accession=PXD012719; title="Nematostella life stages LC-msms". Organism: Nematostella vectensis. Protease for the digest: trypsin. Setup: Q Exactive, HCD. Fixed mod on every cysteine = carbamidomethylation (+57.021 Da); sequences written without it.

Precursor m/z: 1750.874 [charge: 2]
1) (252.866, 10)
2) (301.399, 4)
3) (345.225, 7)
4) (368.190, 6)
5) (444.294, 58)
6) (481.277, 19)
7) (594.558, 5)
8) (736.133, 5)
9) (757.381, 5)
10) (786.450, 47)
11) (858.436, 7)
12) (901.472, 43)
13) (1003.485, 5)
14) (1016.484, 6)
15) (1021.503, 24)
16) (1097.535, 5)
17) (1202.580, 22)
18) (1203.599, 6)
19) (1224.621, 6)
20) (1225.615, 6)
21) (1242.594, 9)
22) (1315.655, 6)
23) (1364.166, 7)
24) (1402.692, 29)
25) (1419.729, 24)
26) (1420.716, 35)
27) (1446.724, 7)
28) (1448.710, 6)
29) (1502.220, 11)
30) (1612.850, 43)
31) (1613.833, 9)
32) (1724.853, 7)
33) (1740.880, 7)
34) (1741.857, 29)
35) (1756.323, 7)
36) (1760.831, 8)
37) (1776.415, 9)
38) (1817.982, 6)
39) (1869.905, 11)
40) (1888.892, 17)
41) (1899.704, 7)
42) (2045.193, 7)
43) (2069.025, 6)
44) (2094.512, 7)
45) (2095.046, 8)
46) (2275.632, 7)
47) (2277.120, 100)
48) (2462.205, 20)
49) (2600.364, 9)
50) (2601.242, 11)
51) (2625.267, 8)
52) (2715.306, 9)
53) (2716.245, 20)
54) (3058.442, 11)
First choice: GVQTIFETYGKPFYEQPISLWDDINDVGLR (probable)
Mods: none | Molecular formula: C162H238N38O49 | Monoisotopic mass: 3499.7300 Da | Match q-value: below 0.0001 | Precursor neutral mass: 3499.733 Da
Fragment annotation:
1) (252.866, 10) "n/a"
2) (301.399, 4) "n/a"
3) (345.225, 7) "y3+"
4) (368.190, 6) "b4-H2O+"
5) (444.294, 58) "y4+"
6) (481.277, 19) "b5-H2O+"
7) (594.558, 5) "n/a"
8) (736.133, 5) "n/a"
9) (757.381, 5) "b7-H2O+"
10) (786.450, 47) "y7+"
11) (858.436, 7) "b8-H2O+"
12) (901.472, 43) "y8+"
13) (1003.485, 5) "n/a"
14) (1016.484, 6) "y9+"
15) (1021.503, 24) "b9-H2O+"
16) (1097.535, 5) "n/a"
17) (1202.580, 22) "y10+"
18) (1203.599, 6) "n/a"
19) (1224.621, 6) "b11+"
20) (1225.615, 6) "b11+ isotope"
21) (1242.594, 9) "n/a"
22) (1315.655, 6) "y11+"
23) (1364.166, 7) "n/a"
24) (1402.692, 29) "y12+"
25) (1419.729, 24) "n/a"
26) (1420.716, 35) "n/a"
27) (1446.724, 7) "n/a"
28) (1448.710, 6) "n/a"
29) (1502.220, 11) "n/a"
30) (1612.850, 43) "y14+"
31) (1613.833, 9) "n/a"
32) (1724.853, 7) "n/a"
33) (1740.880, 7) "y15+"
34) (1741.857, 29) "precursor-H2O++"
35) (1756.323, 7) "n/a"
36) (1760.831, 8) "b15+"
37) (1776.415, 9) "n/a"
38) (1817.982, 6) "n/a"
39) (1869.905, 11) "y16+"
40) (1888.892, 17) "b16+"
41) (1899.704, 7) "n/a"
42) (2045.193, 7) "n/a"
43) (2069.025, 6) "n/a"
44) (2094.512, 7) "n/a"
45) (2095.046, 8) "n/a"
46) (2275.632, 7) "n/a"
47) (2277.120, 100) "y19+"
48) (2462.205, 20) "y21+"
49) (2600.364, 9) "n/a"
50) (2601.242, 11) "n/a"
51) (2625.267, 8) "y22+"
52) (2715.306, 9) "b23+"
53) (2716.245, 20) "n/a"
54) (3058.442, 11) "n/a"